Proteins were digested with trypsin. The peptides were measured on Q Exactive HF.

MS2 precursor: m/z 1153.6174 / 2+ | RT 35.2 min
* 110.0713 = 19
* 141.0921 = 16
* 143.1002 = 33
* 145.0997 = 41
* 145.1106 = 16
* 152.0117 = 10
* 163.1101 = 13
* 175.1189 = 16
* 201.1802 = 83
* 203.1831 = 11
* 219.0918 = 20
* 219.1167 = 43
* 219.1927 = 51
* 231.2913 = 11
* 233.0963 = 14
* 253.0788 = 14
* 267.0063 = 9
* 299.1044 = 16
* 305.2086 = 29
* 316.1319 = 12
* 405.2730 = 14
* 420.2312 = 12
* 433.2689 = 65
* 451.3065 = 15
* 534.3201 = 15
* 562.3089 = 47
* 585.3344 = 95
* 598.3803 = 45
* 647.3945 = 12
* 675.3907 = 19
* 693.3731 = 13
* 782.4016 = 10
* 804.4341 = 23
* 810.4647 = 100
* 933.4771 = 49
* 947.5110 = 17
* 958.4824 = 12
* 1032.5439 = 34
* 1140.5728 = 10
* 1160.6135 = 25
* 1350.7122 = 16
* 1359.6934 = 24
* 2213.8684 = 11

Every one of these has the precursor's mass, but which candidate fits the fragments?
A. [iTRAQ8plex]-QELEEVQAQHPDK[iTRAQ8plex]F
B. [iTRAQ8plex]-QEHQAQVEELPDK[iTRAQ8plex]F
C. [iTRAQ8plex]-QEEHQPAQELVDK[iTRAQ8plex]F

Answer: A
Matched b and y ions per candidate: 11 for A, 5 for B and 3 for C.

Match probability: 99%
Fragment matches: imm(H) = 110.0713 | cleaved tag = 305.2086 | a1 = 405.2730 | b1 = 433.2689 | a2 = 534.3201 | b2 = 562.3089 | y2 = 598.3803 | a3 = 647.3945 | b3 = 675.3907 | b4 = 804.4341 | y4 = 810.4647 | b5 = 933.4771 | y5 = 947.5110 | b6 = 1032.5439 | b7 = 1160.6135 | b9 = 1359.6934